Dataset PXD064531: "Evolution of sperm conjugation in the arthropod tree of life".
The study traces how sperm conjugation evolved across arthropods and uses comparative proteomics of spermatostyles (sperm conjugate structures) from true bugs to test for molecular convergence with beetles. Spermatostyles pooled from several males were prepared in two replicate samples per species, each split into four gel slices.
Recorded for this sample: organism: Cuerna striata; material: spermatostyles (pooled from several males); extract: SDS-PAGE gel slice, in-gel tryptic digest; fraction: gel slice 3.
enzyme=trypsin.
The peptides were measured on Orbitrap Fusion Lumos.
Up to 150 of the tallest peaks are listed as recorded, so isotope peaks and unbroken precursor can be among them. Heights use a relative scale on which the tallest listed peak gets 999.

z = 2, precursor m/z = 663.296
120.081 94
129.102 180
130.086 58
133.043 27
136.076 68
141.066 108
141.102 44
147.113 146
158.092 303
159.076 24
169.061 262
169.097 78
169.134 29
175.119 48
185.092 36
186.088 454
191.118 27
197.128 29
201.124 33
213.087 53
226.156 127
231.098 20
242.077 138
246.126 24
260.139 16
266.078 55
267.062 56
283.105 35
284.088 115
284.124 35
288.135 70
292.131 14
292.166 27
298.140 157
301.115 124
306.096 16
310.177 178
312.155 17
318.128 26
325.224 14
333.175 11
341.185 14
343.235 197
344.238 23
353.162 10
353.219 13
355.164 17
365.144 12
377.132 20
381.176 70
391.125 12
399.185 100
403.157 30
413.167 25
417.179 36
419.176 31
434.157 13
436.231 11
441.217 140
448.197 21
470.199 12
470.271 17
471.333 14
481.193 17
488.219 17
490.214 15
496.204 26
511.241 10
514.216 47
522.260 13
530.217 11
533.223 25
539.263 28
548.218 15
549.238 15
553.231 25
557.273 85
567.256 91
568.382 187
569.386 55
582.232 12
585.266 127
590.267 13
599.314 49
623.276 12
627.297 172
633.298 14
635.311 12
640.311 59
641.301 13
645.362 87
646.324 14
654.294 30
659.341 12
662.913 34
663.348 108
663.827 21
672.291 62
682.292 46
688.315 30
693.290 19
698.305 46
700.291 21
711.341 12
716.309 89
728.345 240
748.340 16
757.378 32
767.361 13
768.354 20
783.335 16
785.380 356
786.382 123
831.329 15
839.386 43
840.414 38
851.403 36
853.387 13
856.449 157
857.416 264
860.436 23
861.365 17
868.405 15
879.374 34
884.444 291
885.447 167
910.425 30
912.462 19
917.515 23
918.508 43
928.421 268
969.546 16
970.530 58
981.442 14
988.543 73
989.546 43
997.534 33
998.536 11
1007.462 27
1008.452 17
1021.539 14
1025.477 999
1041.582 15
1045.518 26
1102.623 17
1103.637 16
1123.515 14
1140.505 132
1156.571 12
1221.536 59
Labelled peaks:
y1-H2O+ 129.102
y1-NH3+ 130.086
Imm-Y 136.076
internal-PA-CO 141.102
y1+ 147.113
a2+ 158.092
b2-NH3+ 169.061
internal-PA 169.097
internal-DP-CO 185.092
b2+ 186.088
internal-DP 213.087
internal-ET 231.098
internal-TW-CO 260.139
b3-H2O+ 283.105
b3-NH3+ 284.088
internal-ADP 284.124
internal-TW 288.135
y2-H2O+ 292.166
internal-PAE 298.140
b3+ 301.115
y2+ 310.177
internal-WM 318.128
internal-ADPA 355.164
internal-PAET 399.185
internal-DPAE 413.167
internal-ETW 417.179
internal-TWM 419.176
y3+ 441.217
internal-WMY 481.193
internal-ETWM 548.218
internal-PAETW 585.266
y4+ 627.297
p-H2O++ 654.294
internal-PAETWM 716.309
y5+ 728.345
y7+ 928.421
y8-H2O+ 1007.462
y8-NH3+ 1008.452
y8+ 1025.477
y9+ 1140.505
Peptide matches:
#1 NADPAETWMYK - firm
PTMs: none | Molecular formula: C59H84N14O19S | Monoisotopic mass: 1324.5758 Da | Intensity explained: 50%
Apparently also in the isolation window: RIAEEEGVIASFDPKPVK, 3+, precursor 662.36. Ions: y3+ 343.235, b4+ 470.271, y4+ 471.333, y5+ 568.382, b5+ 599.314, b7+ 785.380, b8+ 884.444, y8+ 917.515, y9+ 988.543, b9+ 997.534